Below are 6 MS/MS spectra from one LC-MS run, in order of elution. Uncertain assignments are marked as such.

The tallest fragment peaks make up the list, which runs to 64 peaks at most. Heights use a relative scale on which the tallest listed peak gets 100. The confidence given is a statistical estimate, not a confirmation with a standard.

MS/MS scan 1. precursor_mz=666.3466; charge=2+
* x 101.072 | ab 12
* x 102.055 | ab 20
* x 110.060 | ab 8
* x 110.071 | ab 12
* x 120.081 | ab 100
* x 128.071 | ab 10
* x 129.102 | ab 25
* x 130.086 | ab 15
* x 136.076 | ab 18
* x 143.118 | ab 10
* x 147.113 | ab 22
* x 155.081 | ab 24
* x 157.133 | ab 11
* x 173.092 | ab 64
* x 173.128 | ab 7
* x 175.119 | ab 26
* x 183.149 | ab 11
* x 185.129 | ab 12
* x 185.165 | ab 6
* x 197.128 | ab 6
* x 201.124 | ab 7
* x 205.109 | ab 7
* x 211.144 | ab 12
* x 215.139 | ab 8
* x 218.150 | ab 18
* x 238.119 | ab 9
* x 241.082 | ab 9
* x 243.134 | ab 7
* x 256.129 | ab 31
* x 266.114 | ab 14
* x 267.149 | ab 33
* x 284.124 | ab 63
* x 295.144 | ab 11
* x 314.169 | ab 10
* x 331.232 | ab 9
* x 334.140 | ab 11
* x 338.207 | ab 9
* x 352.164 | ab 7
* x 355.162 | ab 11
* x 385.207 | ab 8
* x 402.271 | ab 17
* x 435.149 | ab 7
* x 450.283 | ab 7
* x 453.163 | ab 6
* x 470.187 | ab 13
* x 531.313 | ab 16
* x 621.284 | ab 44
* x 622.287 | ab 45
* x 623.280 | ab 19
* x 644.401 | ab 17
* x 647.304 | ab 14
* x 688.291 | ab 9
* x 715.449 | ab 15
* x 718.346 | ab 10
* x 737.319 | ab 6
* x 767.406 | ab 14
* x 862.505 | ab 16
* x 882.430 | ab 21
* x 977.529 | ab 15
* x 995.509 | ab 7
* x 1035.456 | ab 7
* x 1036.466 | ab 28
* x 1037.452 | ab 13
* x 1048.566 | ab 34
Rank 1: (+26.02)-EQADFAIEALAK
ID confidence: possible, 45%
Alternative assignments: (+26.02)-EQADFALEALAK - possible, 45%
The I/L forms fit the peaks equally well.
Assigned peaks (best match):
* x 101.072 | ab 12 | ion Q immonium
* x 102.055 | ab 20 | ion E immonium
* x 110.060 | ab 8 | ion ?
* x 110.071 | ab 12 | ion ?
* x 120.081 | ab 100 | ion F immonium
* x 128.071 | ab 10 | ion a1
* x 129.102 | ab 25 | ion y1-H2O
* x 130.086 | ab 15 | ion y1-NH3
* x 136.076 | ab 18 | ion ?
* x 143.118 | ab 10 | ion ?
* x 147.113 | ab 22 | ion y1
* x 155.081 | ab 24 | ion ?
* x 157.133 | ab 11 | ion int. AI-CO
* x 173.092 | ab 64 | ion ?
* x 173.128 | ab 7 | ion ?
* x 175.119 | ab 26 | ion ?
* x 183.149 | ab 11 | ion ?
* x 185.129 | ab 12 | ion int. AI
* x 185.165 | ab 6 | ion ?
* x 197.128 | ab 6 | ion ?
* x 201.124 | ab 7 | ion y2-NH3
* x 205.109 | ab 7 | ion ?
* x 211.144 | ab 12 | ion ?
* x 215.139 | ab 8 | ion int. IE-CO
* x 218.150 | ab 18 | ion y2
* x 238.119 | ab 9 | ion ?
* x 241.082 | ab 9 | ion ?
* x 243.134 | ab 7 | ion int. IE
* x 256.129 | ab 31 | ion a2
* x 266.114 | ab 14 | ion b2-H2O
* x 267.149 | ab 33 | ion ?
* x 284.124 | ab 63 | ion b2
* x 295.144 | ab 11 | ion ?
* x 314.169 | ab 10 | ion int. AIE
* x 331.232 | ab 9 | ion y3
* x 334.140 | ab 11 | ion int. ADF
* x 338.207 | ab 9 | ion ?
* x 352.164 | ab 7 | ion ?
* x 355.162 | ab 11 | ion b3
* x 385.207 | ab 8 | ion int. AIEA
* x 402.271 | ab 17 | ion y4
* x 435.149 | ab 7 | ion ?
* x 450.283 | ab 7 | ion ?
* x 453.163 | ab 6 | ion b4-NH3
* x 470.187 | ab 13 | ion b4
* x 531.313 | ab 16 | ion y5
* x 621.284 | ab 44 | ion ?
* x 622.287 | ab 45 | ion ?
* x 623.280 | ab 19 | ion ?
* x 644.401 | ab 17 | ion y6
* x 647.304 | ab 14 | ion ?
* x 688.291 | ab 9 | ion b6
* x 715.449 | ab 15 | ion ?
* x 718.346 | ab 10 | ion ?
* x 737.319 | ab 6 | ion ?
* x 767.406 | ab 14 | ion ?
* x 862.505 | ab 16 | ion y8
* x 882.430 | ab 21 | ion ?
* x 977.529 | ab 15 | ion y9
* x 995.509 | ab 7 | ion ?
* x 1035.456 | ab 7 | ion ?
* x 1036.466 | ab 28 | ion ?
* x 1037.452 | ab 13 | ion ?
* x 1048.566 | ab 34 | ion y10

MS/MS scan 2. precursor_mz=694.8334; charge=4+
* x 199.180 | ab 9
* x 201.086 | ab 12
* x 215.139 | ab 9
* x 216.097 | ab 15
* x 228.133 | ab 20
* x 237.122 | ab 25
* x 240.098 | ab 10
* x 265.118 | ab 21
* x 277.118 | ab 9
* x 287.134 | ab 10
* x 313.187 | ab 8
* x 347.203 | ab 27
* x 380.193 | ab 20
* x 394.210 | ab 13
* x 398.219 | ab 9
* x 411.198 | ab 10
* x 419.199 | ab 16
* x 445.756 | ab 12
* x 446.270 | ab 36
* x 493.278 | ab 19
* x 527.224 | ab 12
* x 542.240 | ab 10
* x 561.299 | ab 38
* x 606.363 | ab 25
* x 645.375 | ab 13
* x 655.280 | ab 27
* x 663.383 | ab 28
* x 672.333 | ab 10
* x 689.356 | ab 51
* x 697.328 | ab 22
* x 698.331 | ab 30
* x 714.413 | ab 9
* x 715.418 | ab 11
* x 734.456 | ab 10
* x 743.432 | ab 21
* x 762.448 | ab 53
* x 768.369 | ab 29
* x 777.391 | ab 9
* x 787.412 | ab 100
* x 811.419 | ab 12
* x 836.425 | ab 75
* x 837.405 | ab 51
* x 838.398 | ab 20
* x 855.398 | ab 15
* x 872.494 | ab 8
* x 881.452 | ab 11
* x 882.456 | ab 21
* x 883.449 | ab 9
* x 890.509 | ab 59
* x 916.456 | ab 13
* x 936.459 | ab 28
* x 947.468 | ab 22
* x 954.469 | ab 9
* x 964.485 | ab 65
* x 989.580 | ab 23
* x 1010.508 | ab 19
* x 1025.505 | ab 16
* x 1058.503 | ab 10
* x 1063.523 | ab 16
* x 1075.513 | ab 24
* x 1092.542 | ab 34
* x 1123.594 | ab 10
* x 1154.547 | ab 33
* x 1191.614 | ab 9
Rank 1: unidentified

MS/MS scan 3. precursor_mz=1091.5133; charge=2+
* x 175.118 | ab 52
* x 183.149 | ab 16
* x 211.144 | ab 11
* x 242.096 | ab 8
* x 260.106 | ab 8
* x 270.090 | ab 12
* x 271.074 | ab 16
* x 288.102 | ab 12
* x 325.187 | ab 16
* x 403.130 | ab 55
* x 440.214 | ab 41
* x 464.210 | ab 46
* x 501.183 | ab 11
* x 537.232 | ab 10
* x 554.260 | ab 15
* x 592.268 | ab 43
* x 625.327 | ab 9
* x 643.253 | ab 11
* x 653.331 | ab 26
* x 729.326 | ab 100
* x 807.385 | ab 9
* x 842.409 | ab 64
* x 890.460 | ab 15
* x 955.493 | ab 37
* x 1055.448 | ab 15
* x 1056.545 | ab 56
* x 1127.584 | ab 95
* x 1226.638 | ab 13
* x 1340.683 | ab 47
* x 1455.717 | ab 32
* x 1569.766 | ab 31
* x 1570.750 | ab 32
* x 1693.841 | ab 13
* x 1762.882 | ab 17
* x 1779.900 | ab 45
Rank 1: (+26.02)-NM(+15.99)DPLNDNVATLLHQSSDR
ID confidence: probable, 85%
Alternative assignments: nothing close
Mass error: +0.0 ppm
Share of listed intensity explained: 88%
Cleavages seen: 14 of 18
Protein: Myosin-10 (Myh10, Q61879)
Species: Mus musculus
Assigned peaks:
* x 175.118 | ab 52 | ion y1
* x 183.149 | ab 16 | ion int. PL-CO
* x 211.144 | ab 11 | ion int. PL
* x 242.096 | ab 8 | ion ?
* x 260.106 | ab 8 | ion a2
* x 270.090 | ab 12 | ion b2-H2O
* x 271.074 | ab 16 | ion b2-NH3
* x 288.102 | ab 12 | ion b2
* x 325.187 | ab 16 | ion int. PLN
* x 403.130 | ab 55 | ion b3
* x 440.214 | ab 41 | ion int. DPLN
* x 464.210 | ab 46 | ion y4
* x 501.183 | ab 11 | ion ?
* x 537.232 | ab 10 | ion ?
* x 554.260 | ab 15 | ion int. PLNDN
* x 592.268 | ab 43 | ion y5
* x 625.327 | ab 9 | ion ?
* x 643.253 | ab 11 | ion ?
* x 653.331 | ab 26 | ion ?
* x 729.326 | ab 100 | ion y6
* x 807.385 | ab 9 | ion ?
* x 842.409 | ab 64 | ion y7
* x 890.460 | ab 15 | ion y16^2
* x 955.493 | ab 37 | ion y8
* x 1055.448 | ab 15 | ion b9
* x 1056.545 | ab 56 | ion y9
* x 1127.584 | ab 95 | ion y10
* x 1226.638 | ab 13 | ion y11
* x 1340.683 | ab 47 | ion y12
* x 1455.717 | ab 32 | ion y13
* x 1569.766 | ab 31 | ion y14
* x 1570.750 | ab 32 | ion ?
* x 1693.841 | ab 13 | ion ?
* x 1762.882 | ab 17 | ion y16-NH3
* x 1779.900 | ab 45 | ion y16

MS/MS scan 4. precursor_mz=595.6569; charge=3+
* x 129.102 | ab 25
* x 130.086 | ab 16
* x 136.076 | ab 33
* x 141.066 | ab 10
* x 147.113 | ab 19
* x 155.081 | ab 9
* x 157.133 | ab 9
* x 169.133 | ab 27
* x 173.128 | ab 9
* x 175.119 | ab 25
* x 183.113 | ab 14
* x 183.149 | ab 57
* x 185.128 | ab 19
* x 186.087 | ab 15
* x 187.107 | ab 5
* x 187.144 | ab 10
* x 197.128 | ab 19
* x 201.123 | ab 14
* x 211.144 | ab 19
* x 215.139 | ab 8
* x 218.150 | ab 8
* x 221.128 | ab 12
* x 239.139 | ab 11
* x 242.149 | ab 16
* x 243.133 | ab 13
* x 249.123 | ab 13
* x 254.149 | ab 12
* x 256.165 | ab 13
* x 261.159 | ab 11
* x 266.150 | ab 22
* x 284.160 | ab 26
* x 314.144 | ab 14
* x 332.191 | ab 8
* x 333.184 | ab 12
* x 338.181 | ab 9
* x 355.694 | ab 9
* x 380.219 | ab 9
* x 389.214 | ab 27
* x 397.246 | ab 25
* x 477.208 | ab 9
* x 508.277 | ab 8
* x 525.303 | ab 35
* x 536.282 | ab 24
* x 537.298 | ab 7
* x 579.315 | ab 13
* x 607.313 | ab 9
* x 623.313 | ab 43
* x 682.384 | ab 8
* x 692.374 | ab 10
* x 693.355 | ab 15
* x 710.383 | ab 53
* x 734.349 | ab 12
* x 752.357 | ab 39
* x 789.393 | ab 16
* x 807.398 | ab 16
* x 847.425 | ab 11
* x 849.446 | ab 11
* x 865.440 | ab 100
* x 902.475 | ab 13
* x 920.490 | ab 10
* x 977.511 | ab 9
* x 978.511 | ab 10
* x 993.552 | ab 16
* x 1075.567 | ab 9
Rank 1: (+42.01)-QLLQANPILESFGNAK
ID confidence: likely, 80%
Alternative assignments: nothing close
Assigned peaks:
* x 129.102 | ab 25 | ion y1-H2O
* x 130.086 | ab 16 | ion y1-NH3
* x 136.076 | ab 33 | ion ?
* x 141.066 | ab 10 | ion ?
* x 147.113 | ab 19 | ion y1
* x 155.081 | ab 9 | ion ?
* x 157.133 | ab 9 | ion ?
* x 169.133 | ab 27 | ion ?
* x 173.128 | ab 9 | ion ?
* x 175.119 | ab 25 | ion ?
* x 183.113 | ab 14 | ion ?
* x 183.149 | ab 57 | ion int. PI-CO
* x 185.128 | ab 19 | ion ?
* x 186.087 | ab 15 | ion int. AN
* x 187.107 | ab 5 | ion ?
* x 187.144 | ab 10 | ion ?
* x 197.128 | ab 19 | ion ?
* x 201.123 | ab 14 | ion y2-NH3
* x 211.144 | ab 19 | ion int. PI
* x 215.139 | ab 8 | ion int. LE-CO
* x 218.150 | ab 8 | ion y2
* x 221.128 | ab 12 | ion ?
* x 239.139 | ab 11 | ion ?
* x 242.149 | ab 16 | ion int. LQ
* x 243.133 | ab 13 | ion int. LE
* x 249.123 | ab 13 | ion ?
* x 254.149 | ab 12 | ion ?
* x 256.165 | ab 13 | ion a2
* x 261.159 | ab 11 | ion ?
* x 266.150 | ab 22 | ion b2-H2O
* x 284.160 | ab 26 | ion b2
* x 314.144 | ab 14 | ion int. QAN
* x 332.191 | ab 8 | ion y3
* x 333.184 | ab 12 | ion ?
* x 338.181 | ab 9 | ion ?
* x 355.694 | ab 9 | ion ?
* x 380.219 | ab 9 | ion b3-NH3
* x 389.214 | ab 27 | ion y4
* x 397.246 | ab 25 | ion b3
* x 477.208 | ab 9 | ion ?
* x 508.277 | ab 8 | ion b4-NH3
* x 525.303 | ab 35 | ion b4
* x 536.282 | ab 24 | ion y5
* x 537.298 | ab 7 | ion ?
* x 579.315 | ab 13 | ion b5-NH3
* x 607.313 | ab 9 | ion ?
* x 623.313 | ab 43 | ion y6
* x 682.384 | ab 8 | ion a6
* x 692.374 | ab 10 | ion b6-H2O
* x 693.355 | ab 15 | ion b6-NH3
* x 710.383 | ab 53 | ion b6
* x 734.349 | ab 12 | ion y7-H2O
* x 752.357 | ab 39 | ion y7
* x 789.393 | ab 16 | ion ?
* x 807.398 | ab 16 | ion ?
* x 847.425 | ab 11 | ion y8-H2O
* x 849.446 | ab 11 | ion ?
* x 865.440 | ab 100 | ion y8
* x 902.475 | ab 13 | ion ?
* x 920.490 | ab 10 | ion ?
* x 977.511 | ab 9 | ion ?
* x 978.511 | ab 10 | ion ?
* x 993.552 | ab 16 | ion ?
* x 1075.567 | ab 9 | ion ?

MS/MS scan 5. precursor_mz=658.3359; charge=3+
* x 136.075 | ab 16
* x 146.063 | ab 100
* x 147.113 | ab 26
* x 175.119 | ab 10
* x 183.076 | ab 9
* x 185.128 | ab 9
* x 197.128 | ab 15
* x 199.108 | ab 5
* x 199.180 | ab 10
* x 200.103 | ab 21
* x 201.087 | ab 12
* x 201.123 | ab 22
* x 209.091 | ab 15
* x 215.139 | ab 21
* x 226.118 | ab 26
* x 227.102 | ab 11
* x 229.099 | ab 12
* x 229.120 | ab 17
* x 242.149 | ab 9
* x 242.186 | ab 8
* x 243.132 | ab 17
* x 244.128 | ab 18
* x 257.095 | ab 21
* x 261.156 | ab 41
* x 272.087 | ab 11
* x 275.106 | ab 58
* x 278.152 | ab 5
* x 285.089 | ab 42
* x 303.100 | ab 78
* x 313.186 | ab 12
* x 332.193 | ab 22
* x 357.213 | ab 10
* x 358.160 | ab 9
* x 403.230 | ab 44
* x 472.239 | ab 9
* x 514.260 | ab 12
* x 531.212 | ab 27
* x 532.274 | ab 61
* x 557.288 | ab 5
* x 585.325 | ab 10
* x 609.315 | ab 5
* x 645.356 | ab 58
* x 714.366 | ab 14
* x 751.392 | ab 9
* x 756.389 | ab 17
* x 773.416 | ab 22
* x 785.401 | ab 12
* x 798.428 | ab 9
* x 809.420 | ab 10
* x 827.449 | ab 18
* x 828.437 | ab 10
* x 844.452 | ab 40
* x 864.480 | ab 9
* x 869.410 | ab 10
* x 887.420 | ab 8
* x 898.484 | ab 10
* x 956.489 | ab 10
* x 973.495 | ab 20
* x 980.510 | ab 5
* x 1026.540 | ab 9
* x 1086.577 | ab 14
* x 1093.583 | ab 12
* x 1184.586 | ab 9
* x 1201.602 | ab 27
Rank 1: (+26.02)-M(+15.99)EIDLKDLEAQIEAANK
ID confidence: probable, 90%
Alternative assignments: nothing close
Mass error: +1.8 ppm
Share of listed intensity explained: 74%
Cleavages seen: 13 of 16
Protein: Myosin-10 (Myh10, Q61879)
Species: Mus musculus
Assigned peaks:
* x 136.075 | ab 16 | ion ?
* x 146.063 | ab 100 | ion a1
* x 147.113 | ab 26 | ion y1
* x 175.119 | ab 10 | ion ?
* x 183.076 | ab 9 | ion int. EA-H2O
* x 185.128 | ab 9 | ion ?
* x 197.128 | ab 15 | ion ?
* x 199.108 | ab 5 | ion ?
* x 199.180 | ab 10 | ion ?
* x 200.103 | ab 21 | ion int. AQ
* x 201.087 | ab 12 | ion int. EA
* x 201.123 | ab 22 | ion int. ID-CO
* x 209.091 | ab 15 | ion ?
* x 215.139 | ab 21 | ion int. EI-CO
* x 226.118 | ab 26 | ion ?
* x 227.102 | ab 11 | ion ?
* x 229.099 | ab 12 | ion ?
* x 229.120 | ab 17 | ion int. ID
* x 242.149 | ab 9 | ion int. QI
* x 242.186 | ab 8 | ion int. LK
* x 243.132 | ab 17 | ion int. EI
* x 244.128 | ab 18 | ion y2-NH3
* x 257.095 | ab 21 | ion ?
* x 261.156 | ab 41 | ion y2
* x 272.087 | ab 11 | ion ?
* x 275.106 | ab 58 | ion a2
* x 278.152 | ab 5 | ion ?
* x 285.089 | ab 42 | ion b2-H2O
* x 303.100 | ab 78 | ion b2
* x 313.186 | ab 12 | ion int. AQI
* x 332.193 | ab 22 | ion y3
* x 357.213 | ab 10 | ion int. DLK
* x 358.160 | ab 9 | ion int. EID
* x 403.230 | ab 44 | ion y4
* x 472.239 | ab 9 | ion int. DLKD
* x 514.260 | ab 12 | ion y5-H2O
* x 531.212 | ab 27 | ion b4
* x 532.274 | ab 61 | ion y5
* x 557.288 | ab 5 | ion ?
* x 585.325 | ab 10 | ion ?
* x 609.315 | ab 5 | ion ?
* x 645.356 | ab 58 | ion y6
* x 714.366 | ab 14 | ion ?
* x 751.392 | ab 9 | ion ?
* x 756.389 | ab 17 | ion y7-NH3
* x 773.416 | ab 22 | ion y7
* x 785.401 | ab 12 | ion ?
* x 798.428 | ab 9 | ion ?
* x 809.420 | ab 10 | ion ?
* x 827.449 | ab 18 | ion ?
* x 828.437 | ab 10 | ion ?
* x 844.452 | ab 40 | ion y8
* x 864.480 | ab 9 | ion ?
* x 869.410 | ab 10 | ion b7-H2O
* x 887.420 | ab 8 | ion b7
* x 898.484 | ab 10 | ion ?
* x 956.489 | ab 10 | ion ?
* x 973.495 | ab 20 | ion y9
* x 980.510 | ab 5 | ion ?
* x 1026.540 | ab 9 | ion ?
* x 1086.577 | ab 14 | ion y10
* x 1093.583 | ab 12 | ion ?
* x 1184.586 | ab 9 | ion y11-NH3
* x 1201.602 | ab 27 | ion y11

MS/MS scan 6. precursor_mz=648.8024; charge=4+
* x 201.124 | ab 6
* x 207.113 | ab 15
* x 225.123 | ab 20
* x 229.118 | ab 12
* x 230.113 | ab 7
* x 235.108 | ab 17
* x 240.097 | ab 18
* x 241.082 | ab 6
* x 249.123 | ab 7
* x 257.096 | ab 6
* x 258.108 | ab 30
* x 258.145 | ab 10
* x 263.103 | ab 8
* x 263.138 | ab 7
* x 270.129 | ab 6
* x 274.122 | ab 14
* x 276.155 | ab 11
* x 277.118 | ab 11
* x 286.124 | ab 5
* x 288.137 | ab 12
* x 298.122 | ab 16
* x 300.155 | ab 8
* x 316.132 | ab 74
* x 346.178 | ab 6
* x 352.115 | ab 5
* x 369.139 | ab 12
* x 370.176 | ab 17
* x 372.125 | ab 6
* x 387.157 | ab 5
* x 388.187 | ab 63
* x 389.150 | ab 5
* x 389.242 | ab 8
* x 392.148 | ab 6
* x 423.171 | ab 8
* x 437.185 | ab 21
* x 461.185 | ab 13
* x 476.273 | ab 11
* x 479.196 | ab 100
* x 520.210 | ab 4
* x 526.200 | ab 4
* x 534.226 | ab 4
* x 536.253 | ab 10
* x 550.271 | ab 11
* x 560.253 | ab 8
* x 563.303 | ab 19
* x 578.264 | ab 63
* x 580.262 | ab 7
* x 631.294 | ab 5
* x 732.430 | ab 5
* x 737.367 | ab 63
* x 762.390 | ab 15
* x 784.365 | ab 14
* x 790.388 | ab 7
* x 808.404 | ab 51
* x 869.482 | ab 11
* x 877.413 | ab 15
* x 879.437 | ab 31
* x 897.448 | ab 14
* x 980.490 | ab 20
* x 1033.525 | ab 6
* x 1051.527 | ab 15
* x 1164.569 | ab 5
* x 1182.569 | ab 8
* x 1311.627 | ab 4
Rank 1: (+42.01)-LC(+57.02)YVALDFEQEMATAASSSSLEK
ID confidence: probable, 85%
Alternative assignments: nothing close
Mass error: +1.3 ppm
Share of listed intensity explained: 72%
Cleavages seen: 15 of 22
Assigned peaks:
* x 201.124 | ab 6 | ion int. SL
* x 207.113 | ab 15 | ion ?
* x 225.123 | ab 20 | ion ?
* x 229.118 | ab 12 | ion int. LD
* x 230.113 | ab 7 | ion int. AAS
* x 235.108 | ab 17 | ion int. DF-CO
* x 240.097 | ab 18 | ion int. EQ-H2O
* x 241.082 | ab 6 | ion ?
* x 249.123 | ab 7 | ion int. FE-CO
* x 257.096 | ab 6 | ion ?
* x 258.108 | ab 30 | ion int. EQ
* x 258.145 | ab 10 | ion y2-H2O
* x 263.103 | ab 8 | ion int. DF
* x 263.138 | ab 7 | ion int. YV
* x 270.129 | ab 6 | ion ?
* x 274.122 | ab 14 | ion ?
* x 276.155 | ab 11 | ion y2
* x 277.118 | ab 11 | ion int. FE
* x 286.124 | ab 5 | ion ?
* x 288.137 | ab 12 | ion a2
* x 298.122 | ab 16 | ion b2-H2O
* x 300.155 | ab 8 | ion int. ALD
* x 316.132 | ab 74 | ion b2
* x 346.178 | ab 6 | ion ?
* x 352.115 | ab 5 | ion ?
* x 369.139 | ab 12 | ion ?
* x 370.176 | ab 17 | ion ?
* x 372.125 | ab 6 | ion ?
* x 387.157 | ab 5 | ion ?
* x 388.187 | ab 63 | ion ?
* x 389.150 | ab 5 | ion int. QEM
* x 389.242 | ab 8 | ion y3
* x 392.148 | ab 6 | ion int. DFE
* x 423.171 | ab 8 | ion int. C(+57.02)YV
* x 437.185 | ab 21 | ion ?
* x 461.185 | ab 13 | ion b3-H2O
* x 476.273 | ab 11 | ion y4
* x 479.196 | ab 100 | ion b3
* x 520.210 | ab 4 | ion ?
* x 526.200 | ab 4 | ion ?
* x 534.226 | ab 4 | ion ?
* x 536.253 | ab 10 | ion ?
* x 550.271 | ab 11 | ion a4
* x 560.253 | ab 8 | ion b4-H2O
* x 563.303 | ab 19 | ion y5
* x 578.264 | ab 63 | ion b4
* x 580.262 | ab 7 | ion ?
* x 631.294 | ab 5 | ion b5-H2O
* x 732.430 | ab 5 | ion ?
* x 737.367 | ab 63 | ion y7
* x 762.390 | ab 15 | ion b6
* x 784.365 | ab 14 | ion ?
* x 790.388 | ab 7 | ion y8-H2O
* x 808.404 | ab 51 | ion y8
* x 869.482 | ab 11 | ion ?
* x 877.413 | ab 15 | ion b7
* x 879.437 | ab 31 | ion y9
* x 897.448 | ab 14 | ion ?
* x 980.490 | ab 20 | ion y10
* x 1033.525 | ab 6 | ion y11-H2O
* x 1051.527 | ab 15 | ion y11
* x 1164.569 | ab 5 | ion ?
* x 1182.569 | ab 8 | ion y12
* x 1311.627 | ab 4 | ion ?

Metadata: The sample under study is from Mus musculus. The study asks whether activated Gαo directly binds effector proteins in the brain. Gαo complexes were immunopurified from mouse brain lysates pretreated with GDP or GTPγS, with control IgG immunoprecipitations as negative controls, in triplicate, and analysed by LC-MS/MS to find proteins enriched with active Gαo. Experimental condition: material: whole brain lysate immunoprecipitate; treatment: anti-Gαo IP, GTPγS; dose: 100 µM nucleotide; extract: gel plug in-gel tryptic digest. Digest: trypsin. Acquired on Q Exactive Plus.